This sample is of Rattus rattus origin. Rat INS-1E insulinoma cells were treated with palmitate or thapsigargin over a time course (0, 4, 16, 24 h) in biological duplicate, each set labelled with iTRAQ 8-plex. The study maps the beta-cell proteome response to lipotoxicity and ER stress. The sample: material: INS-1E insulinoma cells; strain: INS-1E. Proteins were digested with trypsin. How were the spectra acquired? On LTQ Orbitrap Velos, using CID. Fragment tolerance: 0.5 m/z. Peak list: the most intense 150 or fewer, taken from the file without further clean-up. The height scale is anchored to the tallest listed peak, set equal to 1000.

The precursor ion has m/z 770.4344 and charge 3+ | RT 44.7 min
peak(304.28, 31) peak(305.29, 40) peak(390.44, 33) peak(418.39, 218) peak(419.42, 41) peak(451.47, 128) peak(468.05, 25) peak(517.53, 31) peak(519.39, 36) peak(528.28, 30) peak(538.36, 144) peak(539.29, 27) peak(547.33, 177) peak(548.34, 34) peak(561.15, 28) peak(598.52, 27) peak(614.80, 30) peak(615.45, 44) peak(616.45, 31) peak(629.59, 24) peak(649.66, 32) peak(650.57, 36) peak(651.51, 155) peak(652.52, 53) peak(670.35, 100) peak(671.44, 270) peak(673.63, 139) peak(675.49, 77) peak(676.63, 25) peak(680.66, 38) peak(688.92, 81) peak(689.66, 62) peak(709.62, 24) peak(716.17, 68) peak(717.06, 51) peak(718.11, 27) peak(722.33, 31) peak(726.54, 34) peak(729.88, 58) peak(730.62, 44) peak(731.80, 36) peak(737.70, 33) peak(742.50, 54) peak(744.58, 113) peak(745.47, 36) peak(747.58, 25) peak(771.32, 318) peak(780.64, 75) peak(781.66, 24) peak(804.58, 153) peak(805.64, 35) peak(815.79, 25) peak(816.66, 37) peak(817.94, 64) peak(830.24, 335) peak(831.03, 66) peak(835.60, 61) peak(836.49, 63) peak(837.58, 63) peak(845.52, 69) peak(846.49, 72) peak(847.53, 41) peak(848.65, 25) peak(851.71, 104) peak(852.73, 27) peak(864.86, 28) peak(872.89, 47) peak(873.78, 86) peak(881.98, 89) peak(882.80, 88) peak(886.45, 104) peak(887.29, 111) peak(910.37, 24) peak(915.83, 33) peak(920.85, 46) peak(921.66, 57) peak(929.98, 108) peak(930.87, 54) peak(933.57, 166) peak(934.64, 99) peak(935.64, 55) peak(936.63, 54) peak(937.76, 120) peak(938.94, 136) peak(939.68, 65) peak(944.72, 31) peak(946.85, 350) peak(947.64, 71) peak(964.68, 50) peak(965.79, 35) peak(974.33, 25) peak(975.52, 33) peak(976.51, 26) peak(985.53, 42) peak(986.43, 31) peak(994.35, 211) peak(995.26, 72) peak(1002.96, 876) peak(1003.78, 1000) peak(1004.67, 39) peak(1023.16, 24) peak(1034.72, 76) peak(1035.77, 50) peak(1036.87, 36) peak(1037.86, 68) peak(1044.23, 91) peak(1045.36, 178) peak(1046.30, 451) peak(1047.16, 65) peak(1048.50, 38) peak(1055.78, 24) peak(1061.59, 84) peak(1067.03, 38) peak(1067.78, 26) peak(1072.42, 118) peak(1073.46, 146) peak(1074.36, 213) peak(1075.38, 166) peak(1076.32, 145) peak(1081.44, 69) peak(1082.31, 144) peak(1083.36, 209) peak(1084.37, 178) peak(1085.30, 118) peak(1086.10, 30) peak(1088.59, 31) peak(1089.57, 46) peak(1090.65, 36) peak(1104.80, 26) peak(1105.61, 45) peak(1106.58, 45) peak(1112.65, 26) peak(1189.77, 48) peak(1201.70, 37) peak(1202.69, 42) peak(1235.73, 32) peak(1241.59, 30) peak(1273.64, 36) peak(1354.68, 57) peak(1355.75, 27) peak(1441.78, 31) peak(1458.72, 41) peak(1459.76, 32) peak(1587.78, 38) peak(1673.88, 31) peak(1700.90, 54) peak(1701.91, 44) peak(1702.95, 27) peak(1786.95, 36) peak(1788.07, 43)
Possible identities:
#1 [+304.2054]-LEQEEQQRLAELSK[+304.2054] - 0.99
Theoretical neutral mass: 2308.2848 Da; Mass error: -1.5 ppm; Bonds covered: 13 of 13
Peak annotations:
ion	m/z
b1	418.39
b1 isotope	419.42
y1	451.47
a2	519.39
y2	538.36
y2 isotope	539.29
b2	547.33
b2 isotope	548.34
y3	651.51
y3 isotope	652.52
b8++	673.63
b3	675.49
b3 isotope	676.63
y9++	688.92
y10-H2O++	744.58
y4	780.64
y4 isotope	781.66
b4	804.58
b4 isotope	805.64
b11++	830.24
y5	851.71
y5 isotope	852.73
y12++	881.98
b12++	886.45
b13++	929.98
b5	933.57
b5 isotope	934.64
y13-H2O++	937.76
y13++	946.85
y6	964.68
y6 isotope	965.79
b6	1061.59
b7	1189.77
b9	1458.72
b9 isotope	1459.76